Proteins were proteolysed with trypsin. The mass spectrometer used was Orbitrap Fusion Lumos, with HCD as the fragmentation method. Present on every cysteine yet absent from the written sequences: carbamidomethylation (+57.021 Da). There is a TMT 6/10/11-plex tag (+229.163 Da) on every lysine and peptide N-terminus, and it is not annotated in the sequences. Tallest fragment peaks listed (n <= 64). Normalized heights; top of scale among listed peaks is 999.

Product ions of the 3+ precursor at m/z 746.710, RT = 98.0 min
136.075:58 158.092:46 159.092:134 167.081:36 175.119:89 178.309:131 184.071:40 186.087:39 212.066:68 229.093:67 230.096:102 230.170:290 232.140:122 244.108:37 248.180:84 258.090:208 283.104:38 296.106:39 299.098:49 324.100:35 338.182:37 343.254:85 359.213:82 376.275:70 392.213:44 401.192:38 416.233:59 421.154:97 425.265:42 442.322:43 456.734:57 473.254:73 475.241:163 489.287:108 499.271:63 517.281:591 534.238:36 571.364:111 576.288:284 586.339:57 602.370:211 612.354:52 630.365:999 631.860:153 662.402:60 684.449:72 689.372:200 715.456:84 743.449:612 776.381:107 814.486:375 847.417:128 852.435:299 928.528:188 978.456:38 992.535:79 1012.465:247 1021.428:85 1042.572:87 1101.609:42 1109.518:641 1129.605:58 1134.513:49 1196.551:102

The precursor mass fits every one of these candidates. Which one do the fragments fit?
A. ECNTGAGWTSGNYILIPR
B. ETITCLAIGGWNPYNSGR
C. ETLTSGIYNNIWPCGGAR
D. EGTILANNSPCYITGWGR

Candidate D. In terms of matched b and y ions, the counts are 2 for A, 3 for B, 2 for C and 18 for D.

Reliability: 0.99
Assigned peaks: 175.119 -> y1, 232.140 -> y2, 475.241 -> y4, 576.288 -> y5, 689.372 -> y6, 852.435 -> y7, 1012.465 -> y8, 1109.518 -> y9, 1196.551 -> y10, 359.213 -> b1, 416.233 -> b2, 517.281 -> b3, 630.365 -> b4, 743.449 -> b5, 814.486 -> b6, 928.528 -> b7, 1042.572 -> b8, 1129.605 -> b9, 158.092 -> y1-NH3, 401.192 -> y3-NH3, 499.271 -> b3-H2O, 612.354 -> b4-H2O, 489.287 -> a3, 602.370 -> a4, 715.456 -> a5, 1101.609 -> a9, 186.087 -> internal AN, 229.093 -> internal NN, 230.096 -> internal PC-CO, 244.108 -> internal GW, 258.090 -> internal PC, 296.106 -> internal CY-CO, 324.100 -> internal CY, 421.154 -> internal PCY, 534.238 -> internal PCYI, 136.075 -> immonium Y, 159.092 -> immonium W, 230.170 -> whole tag